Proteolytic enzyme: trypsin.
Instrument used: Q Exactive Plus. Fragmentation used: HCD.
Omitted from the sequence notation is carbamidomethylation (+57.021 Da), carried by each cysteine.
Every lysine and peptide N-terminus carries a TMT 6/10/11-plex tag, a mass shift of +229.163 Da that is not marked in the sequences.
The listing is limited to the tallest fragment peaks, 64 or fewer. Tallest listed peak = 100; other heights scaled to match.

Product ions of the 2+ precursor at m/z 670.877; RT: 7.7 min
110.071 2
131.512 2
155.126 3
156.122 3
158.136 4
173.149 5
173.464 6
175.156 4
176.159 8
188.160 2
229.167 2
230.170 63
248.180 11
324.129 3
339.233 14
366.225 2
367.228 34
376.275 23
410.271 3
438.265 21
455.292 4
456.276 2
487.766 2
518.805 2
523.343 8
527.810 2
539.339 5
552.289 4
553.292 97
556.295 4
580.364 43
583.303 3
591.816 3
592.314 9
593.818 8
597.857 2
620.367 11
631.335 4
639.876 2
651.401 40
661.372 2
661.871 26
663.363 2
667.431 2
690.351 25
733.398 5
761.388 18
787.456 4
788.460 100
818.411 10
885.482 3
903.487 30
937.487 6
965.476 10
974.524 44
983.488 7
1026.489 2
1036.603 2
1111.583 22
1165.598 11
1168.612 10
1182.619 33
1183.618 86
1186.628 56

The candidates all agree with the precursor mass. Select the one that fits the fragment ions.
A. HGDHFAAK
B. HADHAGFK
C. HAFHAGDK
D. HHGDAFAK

HADHAGFK, listed as B.

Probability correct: 99%
Fragment assignments: H immonium at 110.071; intact tag at 230.170; internal-ADH at 324.129; a1 at 339.233; b1 at 367.228; y1 at 376.275; a2 at 410.271; b2 at 438.265; y7++ at 487.766; y2 at 523.343; b3 at 553.292; y3 at 580.364; y4 at 651.401; p-H2O++ at 661.871; b4 at 690.351; a5 at 733.398; b5 at 761.388; y5 at 788.460; b6 at 818.411; y6-H2O at 885.482; y6 at 903.487; a7 at 937.487; b7 at 965.476; y7 at 974.524